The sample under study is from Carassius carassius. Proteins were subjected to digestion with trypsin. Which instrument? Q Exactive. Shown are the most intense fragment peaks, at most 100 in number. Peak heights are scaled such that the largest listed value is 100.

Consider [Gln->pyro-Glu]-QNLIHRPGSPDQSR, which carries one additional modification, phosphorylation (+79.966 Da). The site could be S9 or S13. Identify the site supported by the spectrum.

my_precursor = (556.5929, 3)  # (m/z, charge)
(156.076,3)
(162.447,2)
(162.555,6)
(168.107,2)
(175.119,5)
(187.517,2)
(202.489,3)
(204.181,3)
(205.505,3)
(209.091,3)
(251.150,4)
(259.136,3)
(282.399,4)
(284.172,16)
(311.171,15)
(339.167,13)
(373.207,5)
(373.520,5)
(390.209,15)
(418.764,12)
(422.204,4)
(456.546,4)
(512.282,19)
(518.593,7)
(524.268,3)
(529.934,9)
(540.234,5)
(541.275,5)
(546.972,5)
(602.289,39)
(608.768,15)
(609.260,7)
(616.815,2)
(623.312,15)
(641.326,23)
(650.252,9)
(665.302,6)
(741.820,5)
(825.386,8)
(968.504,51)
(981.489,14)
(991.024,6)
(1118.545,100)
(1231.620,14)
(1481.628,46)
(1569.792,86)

It is S9, and not S13, that fits y3 at 390.209 and y5 at 602.289. Localized to S9: [Gln->pyro-Glu]-QNLIHRPGS[Phospho]PDQSR.

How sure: 0.99
Peak identities:
175.119,y1
251.150,IH internal
311.171,a3
339.167,b3
373.207,b6++
390.209,y3
540.234,y9++
602.289,y5
608.768,y10++
665.302,y11++
825.386,y8-H3PO4
968.504,b9-H3PO4
981.489,y9-H3PO4
1118.545,y10-H3PO4
1231.620,y11-H3PO4